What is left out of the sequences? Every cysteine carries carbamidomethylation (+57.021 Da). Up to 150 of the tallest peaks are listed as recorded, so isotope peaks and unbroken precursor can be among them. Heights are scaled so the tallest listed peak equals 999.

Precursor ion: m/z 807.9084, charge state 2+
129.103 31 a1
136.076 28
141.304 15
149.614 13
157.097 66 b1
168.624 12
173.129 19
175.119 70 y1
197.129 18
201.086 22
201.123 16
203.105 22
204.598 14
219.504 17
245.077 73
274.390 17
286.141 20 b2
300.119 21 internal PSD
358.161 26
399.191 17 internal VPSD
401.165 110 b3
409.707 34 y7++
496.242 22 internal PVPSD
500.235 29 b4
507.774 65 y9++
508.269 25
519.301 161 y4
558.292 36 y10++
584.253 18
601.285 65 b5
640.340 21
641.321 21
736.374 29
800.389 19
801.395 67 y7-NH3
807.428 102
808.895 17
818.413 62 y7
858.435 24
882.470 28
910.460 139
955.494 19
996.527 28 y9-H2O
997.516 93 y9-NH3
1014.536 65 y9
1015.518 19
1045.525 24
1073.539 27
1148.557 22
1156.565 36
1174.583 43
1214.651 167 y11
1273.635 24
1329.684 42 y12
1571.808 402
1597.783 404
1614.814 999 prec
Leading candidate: [+43.0058]-IEDVTPVPSDSTRR (85%)
Mods: carbamylation on the N-terminus
Elemental formula: C66H111N21O26
Calculated monoisotopic mass: 1613.8009 Da
Mass error: +0.8 ppm
Intensity explained: 56%
Cleavages seen: 8 of 13
Precursor neutral mass: 1613.802 Da
Stretches of unproven order: P6-V7, P8-D10, S11-R13

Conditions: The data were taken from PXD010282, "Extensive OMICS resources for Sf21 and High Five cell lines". Organisms in this study: Spodoptera frugiperda and Trichoplusia ni. The sample: strain: High Five; material: cells; extract: tryptic peptides, high pH reversed-phase prefractionated; method: MaxQuant Andromeda peak list, HCD FTMS. The enzyme used for digestion was trypsin. These are deconvoluted peaks, so an ion of higher charge, the precursor included, can appear at its 1+ m/z.